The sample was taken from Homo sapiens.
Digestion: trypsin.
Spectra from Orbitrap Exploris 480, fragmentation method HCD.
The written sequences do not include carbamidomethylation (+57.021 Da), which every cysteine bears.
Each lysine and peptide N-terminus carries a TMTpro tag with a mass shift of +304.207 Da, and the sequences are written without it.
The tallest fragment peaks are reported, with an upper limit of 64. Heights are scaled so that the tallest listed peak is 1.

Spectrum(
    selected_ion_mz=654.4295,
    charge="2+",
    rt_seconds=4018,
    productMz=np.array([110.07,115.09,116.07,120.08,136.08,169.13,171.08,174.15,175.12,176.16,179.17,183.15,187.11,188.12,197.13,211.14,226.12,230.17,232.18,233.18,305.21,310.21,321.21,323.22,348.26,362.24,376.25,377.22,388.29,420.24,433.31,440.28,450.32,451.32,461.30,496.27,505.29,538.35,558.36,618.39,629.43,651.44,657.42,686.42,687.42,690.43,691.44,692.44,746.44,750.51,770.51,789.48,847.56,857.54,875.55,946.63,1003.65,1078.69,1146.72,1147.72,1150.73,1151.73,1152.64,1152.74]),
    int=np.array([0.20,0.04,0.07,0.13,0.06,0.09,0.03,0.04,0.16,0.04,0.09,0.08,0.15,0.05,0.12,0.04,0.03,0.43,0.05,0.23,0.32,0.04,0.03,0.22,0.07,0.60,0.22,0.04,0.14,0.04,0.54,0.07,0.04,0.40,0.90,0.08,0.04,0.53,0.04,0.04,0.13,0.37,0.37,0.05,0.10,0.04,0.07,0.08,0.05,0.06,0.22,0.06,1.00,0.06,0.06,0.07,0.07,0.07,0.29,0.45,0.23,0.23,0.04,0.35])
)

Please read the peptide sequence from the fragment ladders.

Neutral precursor mass: 1306.844 Da, from m/z 654.4295 at charge 2+.

y ladder, starting at 19.018 for water plus a proton, read from the C-terminus:
y1 451.32: +432.30 = K(+304.21)
y2 538.35: +87.03 = S
y3 651.44: +113.09 = L/I
y4 750.51: +99.07 = V
y5 847.56: +97.05 = P
y6 946.63: +99.07 = V
Subtracting the last y ion from MH+: 361.22 = G with the terminal +304.21

The b series is read from the N-terminus and starts from a proton (1.007):
b1 362.24: +361.23 = G with the terminal +304.21
b2 461.30: +99.06 = V
b3 558.36: +97.06 = P
b4 657.42: +99.06 = V
b5 770.51: +113.09 = L/I
b6 857.54: +87.03 = S
Step from the final b ion to the whole peptide (MH+ - H2O): 432.30 = K(+304.21)

The peptide matched here is GVPVISK; its mass is calculated as 1306.847 Da. Caveat: nothing in these steps tells L from I.

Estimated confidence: 99%
What each peak is:
- y1+, 451.32
- y2+, 538.35
- y3+, 651.44
- y4+, 750.51
- y5+, 847.56
- y6+, 946.63
- b1+, 362.24
- b2+, 461.30
- b3+, 558.36
- b4+, 657.42
- b5+, 770.51
- b6+, 857.54
- a2+, 433.31
- a4+, 629.43
- int. VP-CO, 169.13
- int. VP, 197.13
- int. PVI, 310.21
- whole tag, 305.21